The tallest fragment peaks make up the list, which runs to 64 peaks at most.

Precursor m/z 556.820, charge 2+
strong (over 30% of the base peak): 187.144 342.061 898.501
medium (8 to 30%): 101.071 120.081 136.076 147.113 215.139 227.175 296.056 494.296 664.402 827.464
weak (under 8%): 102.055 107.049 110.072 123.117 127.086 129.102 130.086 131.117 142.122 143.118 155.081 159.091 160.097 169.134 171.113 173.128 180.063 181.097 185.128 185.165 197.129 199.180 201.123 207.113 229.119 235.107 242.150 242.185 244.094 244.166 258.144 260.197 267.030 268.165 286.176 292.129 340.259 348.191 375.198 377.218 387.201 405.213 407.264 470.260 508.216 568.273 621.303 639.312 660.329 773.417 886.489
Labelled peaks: immonium F = 120.081; y1-H2O = 129.102; y1-NH3 = 130.086; immonium Y = 136.076; internal GI-CO = 143.118; y1 = 147.113; internal GI = 171.113; internal IS-CO = 173.128; internal IA = 185.128; a2 = 187.144; b2-H2O = 197.129; internal IS = 201.123; internal AY-CO = 207.113; b2 = 215.139; internal AY = 235.107; y2-H2O = 242.185; internal GIS = 258.144; y2 = 260.197; b3-H2O = 268.165; b3 = 286.176; internal AYG = 292.129; internal IAY = 348.191; internal IAYG = 405.213; y3 = 407.264; y4 = 494.296; y6 = 664.402; y7 = 827.464; y8 = 898.501
Candidate: TIAYGISFIK (0.99)
Modifications: none
Chemical formula: C54H85N11O14
Matched intensity: 61%
Cleavages seen: 7 of 9
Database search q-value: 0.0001
From protein: DNA repair protein XRCC1 isoform X1 (xrcc1, A0AC58HG74)
Location: 138-147
Observed mass: 1111.625 Da

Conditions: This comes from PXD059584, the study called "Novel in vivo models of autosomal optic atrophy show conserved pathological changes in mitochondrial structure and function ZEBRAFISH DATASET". Organism of origin: Danio rerio. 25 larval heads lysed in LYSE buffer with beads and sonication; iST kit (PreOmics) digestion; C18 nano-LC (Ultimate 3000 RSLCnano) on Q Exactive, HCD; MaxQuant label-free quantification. Conditions of this sample: material: larval heads. The protease here was trypsin. What were the spectra measured on? Q Exactive. Multiply charged fragments may be listed at their singly charged m/z, since the data were charge-deconvoluted.